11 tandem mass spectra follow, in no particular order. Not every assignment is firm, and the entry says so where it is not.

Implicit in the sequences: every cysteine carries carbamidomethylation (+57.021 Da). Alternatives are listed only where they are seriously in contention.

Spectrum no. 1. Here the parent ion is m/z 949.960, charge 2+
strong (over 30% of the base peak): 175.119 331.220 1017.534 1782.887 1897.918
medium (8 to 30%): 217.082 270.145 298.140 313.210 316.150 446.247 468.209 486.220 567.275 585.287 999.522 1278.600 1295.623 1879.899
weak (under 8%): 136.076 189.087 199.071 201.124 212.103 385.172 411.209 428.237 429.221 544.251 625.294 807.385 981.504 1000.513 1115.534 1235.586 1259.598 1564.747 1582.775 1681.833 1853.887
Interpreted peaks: 175.119 y1 +R, 331.220 y2 +R, 446.247 y3 +D, 1017.534 y8, 1295.623 y10 +YD, 1582.775 y13 +STV, 1681.833 y14 +V, 1782.887 y15 +T, 217.082 b2 +DT, 316.150 b3 +V, 313.210 y2-H2O, 428.237 y3-H2O, 429.221 y3-NH3, 544.251 y4-NH3, 999.522 y8-H2O, 1000.513 y8-NH3, 1115.534 y9-NH3, 1278.600 y10-NH3, 1564.747 y13-H2O, 199.071 b2-H2O, 298.140 b3-H2O, 385.172 b4-H2O, 486.220 b5-H2O, 585.287 b6-H2O, 189.087 a2, 1897.918 parent, 201.124 int TV, 136.076 Imm-Y
Peptide call: DTVSTVYDETIIDDRR with an M+1 precursor - 99%

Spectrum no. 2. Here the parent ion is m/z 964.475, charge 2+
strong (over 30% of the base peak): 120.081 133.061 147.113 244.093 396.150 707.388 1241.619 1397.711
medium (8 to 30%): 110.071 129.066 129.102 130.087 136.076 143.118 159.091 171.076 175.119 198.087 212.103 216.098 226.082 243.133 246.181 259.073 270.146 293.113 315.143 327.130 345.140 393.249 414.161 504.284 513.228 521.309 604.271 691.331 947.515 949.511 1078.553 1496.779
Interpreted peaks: 147.113 y1 +K, 246.181 y2 +V, 393.249 y3 +F, 521.309 y4 +Q, 707.388 y5 +W, 949.511 y7 +LE, 1078.553 y8 +E, 1241.619 y9 +Y, 1397.711 y11 +GV, 1496.779 y12 +V, 244.093 b2 +N[Deamidated]Q, 345.140 b3 +T, 129.102 y1-H2O, 130.087 y1-NH3, 504.284 y4-NH3, 226.082 b2-H2O, 327.130 b3-H2O, 414.161 b4-H2O, 513.228 b5-H2O, 216.098 a2, 243.133 int EL, 293.113 int YE, 315.143 int WQ, 120.081 Imm-F, 136.076 Imm-Y, 159.091 Imm-W
Peptide call: N[Deamidated]QTSVGVYELEWQFVK - 95%

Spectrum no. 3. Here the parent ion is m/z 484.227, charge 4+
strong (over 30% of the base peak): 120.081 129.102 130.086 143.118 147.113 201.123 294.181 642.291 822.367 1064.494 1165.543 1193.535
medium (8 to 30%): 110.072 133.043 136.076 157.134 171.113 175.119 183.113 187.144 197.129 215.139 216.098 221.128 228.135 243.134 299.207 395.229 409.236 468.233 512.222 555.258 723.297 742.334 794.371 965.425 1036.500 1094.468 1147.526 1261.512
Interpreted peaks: 147.113 y1 +K, 294.181 y2 +F, 395.229 y3 +T, 555.258 y4 +C, 642.291 y5 +S, 171.113 b2 +VA, 228.135 b3 +G, 822.367 b8, 1064.494 b10 +LE, 1193.535 b11 +E, 129.102 y1-H2O, 130.086 y1-NH3, 1261.512 y10-H2O, 143.118 a2, 794.371 a8, 1036.500 a10, 1165.543 a11, 183.113 int VT-H2O, 201.123 int VT, 215.139 int LE-CO, 216.098 int TN, 243.134 int LE, 120.081 Imm-F, 133.043 Imm-C(cam)
Peptide call: VAGVTNIELEEVSCTFK + a calcium ion in place of two protons (+37.947 Da) (site open) - 90%

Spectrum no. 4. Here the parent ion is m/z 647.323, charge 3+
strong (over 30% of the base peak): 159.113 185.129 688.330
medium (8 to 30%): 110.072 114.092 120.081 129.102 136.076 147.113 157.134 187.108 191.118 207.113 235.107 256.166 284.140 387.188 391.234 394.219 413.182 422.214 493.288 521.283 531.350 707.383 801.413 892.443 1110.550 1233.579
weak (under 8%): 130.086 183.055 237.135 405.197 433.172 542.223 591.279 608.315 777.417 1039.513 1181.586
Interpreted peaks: 147.113 y1 +K, 405.197 y3 +EE, 591.279 y4 +W, 688.330 y5 +P, 801.413 y6 +L, 1233.579 y10, 187.108 b2 +SV, 608.315 b6, 707.383 b7 +V, 129.102 y1-H2O, 130.086 y1-NH3, 387.188 y3-H2O, 159.113 a2, 237.135 int HV, 284.140 int PW, 413.182 int PWE, 422.214 int GNLH, 433.172 int PGYD, 542.223 int PWEE, 110.072 Imm-H, 136.076 Imm-Y
Peptide call: SVGNLHVPGYDLPWEEK - 99%

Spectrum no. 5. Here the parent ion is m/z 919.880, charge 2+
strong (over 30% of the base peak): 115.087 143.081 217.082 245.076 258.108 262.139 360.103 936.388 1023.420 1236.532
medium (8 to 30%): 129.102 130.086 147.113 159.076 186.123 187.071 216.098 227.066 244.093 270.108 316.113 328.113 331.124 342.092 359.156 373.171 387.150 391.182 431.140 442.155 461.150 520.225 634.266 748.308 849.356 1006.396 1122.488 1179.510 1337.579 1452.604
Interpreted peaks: 147.113 y1 +K, 262.139 y2 +D, 391.182 y3 +E, 520.225 y4 +E, 634.266 y5 +N, 748.308 y6 +N, 849.356 y7 +T, 936.388 y8 +S, 1023.420 y9 +S, 1122.488 y10 +V, 1179.510 y11 +G, 1236.532 y12 +G, 1337.579 y13 +T, 1452.604 y14 +D, 143.081 b2 +AA, 258.108 b3 +D, 387.150 b4 +E, 129.102 y1-H2O, 130.086 y1-NH3, 373.171 y3-H2O, 1006.396 y9-NH3, 115.087 a2, 359.156 a4, 159.076 int TG, 187.071 int AD, 216.098 int TN, 217.082 int DT, 227.066 int DE-H2O, 244.093 int NE, 245.076 int DE, 316.113 int ADE, 331.124 int DTGG, 342.092 int DED-H2O, 360.103 int DED, 431.140 int ADED, 461.150 int DEDT
Peptide call: AADEDTGGVSSTNNEEDK - 99%

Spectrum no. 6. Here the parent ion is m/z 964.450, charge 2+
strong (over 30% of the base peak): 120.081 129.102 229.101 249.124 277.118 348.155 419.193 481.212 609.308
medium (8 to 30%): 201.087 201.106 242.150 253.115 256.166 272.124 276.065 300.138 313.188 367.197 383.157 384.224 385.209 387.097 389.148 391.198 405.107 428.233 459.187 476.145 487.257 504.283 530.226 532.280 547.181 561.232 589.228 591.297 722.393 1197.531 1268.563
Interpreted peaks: 481.212 y4, 609.308 y5 +K, 722.393 y6 +I, 1197.531 y10, 1268.563 y11 +A, 277.118 b2 +FE, 348.155 b3 +A, 419.193 b4 +A, 532.280 b5 +L, 249.124 a2, 391.198 a4, 504.283 a5, 201.087 int EA, 201.106 int PM-CO, 229.101 int PM, 242.150 int LQ, 256.166 int AAL, 272.124 int EAA, 276.065 int CD, 300.138 int PMA, 313.188 int ALQ, 384.224 int AALQ, 385.209 int EAAL, 387.097 int ECD-H2O, 389.148 int CDI, 405.107 int ECD, 428.233 int KPMA, 476.145 int AECD, 120.081 Imm-F
Peptide call: FEAALQAAECDIKPMAY - 99%

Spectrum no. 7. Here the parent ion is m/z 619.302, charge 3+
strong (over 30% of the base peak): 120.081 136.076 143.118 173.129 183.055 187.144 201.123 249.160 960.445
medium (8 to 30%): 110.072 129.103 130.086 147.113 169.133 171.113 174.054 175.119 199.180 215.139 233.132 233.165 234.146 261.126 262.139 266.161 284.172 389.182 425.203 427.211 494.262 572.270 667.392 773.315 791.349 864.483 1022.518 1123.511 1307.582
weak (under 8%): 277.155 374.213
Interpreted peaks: 147.113 y1 +K, 234.146 y2 +S, 494.262 y4 +PY, 791.349 y6 +HC, 171.113 b2 +GL, 129.103 y1-H2O, 130.086 y1-NH3, 143.118 a2, 110.072 Imm-H, 120.081 Imm-F, 136.076 Imm-Y
Peptide call: GLLSLDGM[Oxidation]LFHCPYSK with an M+2 precursor - 70%

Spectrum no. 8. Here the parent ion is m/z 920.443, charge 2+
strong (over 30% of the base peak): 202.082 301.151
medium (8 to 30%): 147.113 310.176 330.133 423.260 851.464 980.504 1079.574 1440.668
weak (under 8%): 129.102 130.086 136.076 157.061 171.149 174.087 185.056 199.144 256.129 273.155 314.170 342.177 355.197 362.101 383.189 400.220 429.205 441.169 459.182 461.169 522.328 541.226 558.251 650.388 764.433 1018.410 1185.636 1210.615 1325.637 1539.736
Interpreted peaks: 147.113 y1 +K, 310.176 y2 +Y, 423.260 y3 +L, 522.328 y4 +V, 650.388 y5 +Q, 764.433 y6 +N, 851.464 y7 +S, 980.504 y8 +E, 1079.574 y9 +V, 1210.615 y10 +M, 1325.637 y11 +D, 1440.668 y12 +D, 1539.736 y13 +V, 202.082 b2 +SN, 301.151 b3 +V, 400.220 b4 +V, 129.102 y1-H2O, 130.086 y1-NH3, 185.056 b2-NH3, 383.189 b4-NH3, 174.087 a2, 273.155 a3, 171.149 int VV-CO, 199.144 int VV, 314.170 int VVD, 342.177 int NQV, 362.101 int DDM, 459.182 int ESNQ, 461.169 int VDDM, 136.076 Imm-Y
Peptide call: SNVVDDMVESNQVLYK - 99%

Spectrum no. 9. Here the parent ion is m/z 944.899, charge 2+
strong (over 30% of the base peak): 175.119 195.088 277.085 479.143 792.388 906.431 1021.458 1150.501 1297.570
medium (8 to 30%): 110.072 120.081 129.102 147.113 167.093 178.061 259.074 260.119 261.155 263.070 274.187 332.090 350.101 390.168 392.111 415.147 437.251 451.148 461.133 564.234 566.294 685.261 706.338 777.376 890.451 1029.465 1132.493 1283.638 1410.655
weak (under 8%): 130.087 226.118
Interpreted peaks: 175.119 y1 +R, 274.187 y2 +V, 437.251 y3 +Y, 566.294 y4 +E, 792.388 y6 +PE, 906.431 y7 +N, 1021.458 y8 +D, 1150.501 y9 +E, 1297.570 y10 +F, 1410.655 y11 +L, 350.101 b3 +SDM[Oxidation], 479.143 b4 +E, 1132.493 y9-H2O, 332.090 b3-H2O, 415.147 b4-CH4SO, 461.133 b4-H2O, 451.148 a4, 259.074 int M[Oxidation]E-H2O, 263.070 int DM[Oxidation], 277.085 int M[Oxidation]E, 390.168 int M[Oxidation]EL, 392.111 int DM[Oxidation]E, 120.081 Imm-F
Peptide call: SDM[Oxidation]ELFEDNPEEYVR - 99%

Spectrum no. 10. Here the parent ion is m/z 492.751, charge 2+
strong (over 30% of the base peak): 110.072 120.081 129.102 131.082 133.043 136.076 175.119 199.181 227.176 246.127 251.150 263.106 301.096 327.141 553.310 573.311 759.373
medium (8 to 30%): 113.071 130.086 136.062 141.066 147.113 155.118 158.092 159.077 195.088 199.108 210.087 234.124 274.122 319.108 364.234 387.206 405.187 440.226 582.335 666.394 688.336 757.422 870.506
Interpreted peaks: 327.141 y3 +HGN, 440.226 y4 +L, 553.310 y5 +L, 666.394 y6 +I, 159.077 b2 +GT, 319.108 b3 +C, 141.066 b2-H2O, 301.096 b3-H2O, 131.082 a2, 364.234 int LLH, 387.206 int CIL, 110.072 Imm-H, 133.043 Imm-C(cam)
Peptide call: GTCILLHGN - 99%

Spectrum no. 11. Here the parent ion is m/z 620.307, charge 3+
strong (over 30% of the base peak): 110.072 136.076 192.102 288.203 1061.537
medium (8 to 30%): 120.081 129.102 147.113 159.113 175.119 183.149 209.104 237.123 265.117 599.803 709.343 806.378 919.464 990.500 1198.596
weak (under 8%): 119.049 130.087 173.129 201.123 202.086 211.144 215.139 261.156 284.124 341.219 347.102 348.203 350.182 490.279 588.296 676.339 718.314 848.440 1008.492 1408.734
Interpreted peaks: 175.119 y1 +R, 288.203 y2 +I, 806.378 y6, 919.464 y7 +I, 990.500 y8 +A, 1061.537 y9 +A, 1198.596 y10 +H, 599.803 y10++, 1408.734 y12 +PL, 265.117 b2 +YT, 718.314 y5-NH3, 237.123 a2, 183.149 int PL-CO, 209.104 int HA, 211.144 int PL, 284.124 int GEP, 348.203 int PLH, 490.279 int PLHAA, 110.072 Imm-H, 136.076 Imm-Y
Peptide call: YTGEPLHAAIAW[Dioxidation]NDIR - 85%

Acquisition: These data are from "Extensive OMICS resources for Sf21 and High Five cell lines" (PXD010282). Organisms in this study: Spodoptera frugiperda and Trichoplusia ni. Protein digestion was performed with trypsin. Where isotope peaks gave a fragment's charge, it was converted to its singly charged m/z.